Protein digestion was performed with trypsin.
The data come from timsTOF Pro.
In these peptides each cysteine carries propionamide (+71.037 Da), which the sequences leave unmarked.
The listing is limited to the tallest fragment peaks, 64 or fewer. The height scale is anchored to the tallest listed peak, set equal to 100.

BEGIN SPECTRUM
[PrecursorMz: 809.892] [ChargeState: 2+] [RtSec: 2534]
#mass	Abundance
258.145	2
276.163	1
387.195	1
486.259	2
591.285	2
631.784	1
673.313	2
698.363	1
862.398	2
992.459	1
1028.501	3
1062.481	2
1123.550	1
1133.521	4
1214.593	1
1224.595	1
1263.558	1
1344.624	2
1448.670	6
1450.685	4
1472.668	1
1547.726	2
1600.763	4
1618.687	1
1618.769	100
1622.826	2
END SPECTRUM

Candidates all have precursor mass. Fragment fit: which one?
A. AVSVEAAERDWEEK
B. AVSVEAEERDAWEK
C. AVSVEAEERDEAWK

Option A. For the b and y ions, the match counts are 12 for A, 8 for B and 8 for C.

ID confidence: 99%
Peak labels: 591.285 y4, 862.398 y6, 1062.481 y8, 1133.521 y9, 631.784 y10 2+, 1448.670 y12, 1547.726 y13, 258.145 b3, 486.259 b5, 1028.501 b10, 1214.593 b11, 1472.668 b13, 387.195 y3-H2O, 1344.624 y11-NH3, 1618.769 precursor